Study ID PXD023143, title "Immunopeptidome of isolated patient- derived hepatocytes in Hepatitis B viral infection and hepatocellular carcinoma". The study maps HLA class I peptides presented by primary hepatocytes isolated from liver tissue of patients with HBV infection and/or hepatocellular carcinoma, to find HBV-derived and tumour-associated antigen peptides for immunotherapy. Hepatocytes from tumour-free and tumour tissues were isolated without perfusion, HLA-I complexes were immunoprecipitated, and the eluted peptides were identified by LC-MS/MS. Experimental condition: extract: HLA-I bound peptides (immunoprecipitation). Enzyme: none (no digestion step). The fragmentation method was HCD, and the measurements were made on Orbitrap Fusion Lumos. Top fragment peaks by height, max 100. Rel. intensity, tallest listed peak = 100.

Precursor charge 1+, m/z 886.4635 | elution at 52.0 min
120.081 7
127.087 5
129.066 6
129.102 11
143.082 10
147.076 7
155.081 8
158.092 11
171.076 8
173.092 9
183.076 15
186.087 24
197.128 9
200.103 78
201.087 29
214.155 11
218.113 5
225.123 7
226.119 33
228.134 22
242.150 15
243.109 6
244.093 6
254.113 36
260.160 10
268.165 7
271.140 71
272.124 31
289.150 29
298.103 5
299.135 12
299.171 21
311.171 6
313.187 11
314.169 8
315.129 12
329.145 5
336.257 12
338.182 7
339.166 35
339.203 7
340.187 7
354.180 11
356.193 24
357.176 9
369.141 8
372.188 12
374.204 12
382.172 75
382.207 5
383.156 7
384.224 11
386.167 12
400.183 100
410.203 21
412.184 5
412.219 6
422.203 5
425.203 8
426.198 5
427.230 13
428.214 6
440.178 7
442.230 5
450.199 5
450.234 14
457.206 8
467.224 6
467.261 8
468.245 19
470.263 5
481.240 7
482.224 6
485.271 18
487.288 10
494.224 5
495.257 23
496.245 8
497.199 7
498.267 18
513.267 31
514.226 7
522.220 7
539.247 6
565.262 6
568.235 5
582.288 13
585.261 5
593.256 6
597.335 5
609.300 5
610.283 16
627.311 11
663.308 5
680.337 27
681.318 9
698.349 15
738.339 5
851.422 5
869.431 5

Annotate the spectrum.
a(2) 173.092, b(2) 201.087, y(3)-H2O 242.150, NAG internal 243.109, y(3) 260.160, AAQ internal 271.140, b(3) 272.124, INA internal 299.171, AQI internal 313.187, y(4)-H2O 356.193, y(4)-NH3 357.176, a(4) 372.188, y(4) 374.204, b(4)-H2O 382.172, b(4)-NH3 383.156, AAQI internal 384.224, b(4) 400.183, AQIN internal 427.230, y(5)-NH3 470.263, a(5) 485.271, y(5) 487.288, b(5)-H2O 495.257, b(5)-NH3 496.245, b(5) 513.267, b(6)-H2O 609.300, b(6)-NH3 610.283, b(6) 627.311, b(7)-H2O 680.337, b(7)-NH3 681.318, b(7) 698.349, b(8)-NH3 738.339, precursor-NH3 869.431

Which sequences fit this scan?
- EAAQINAGL | 99%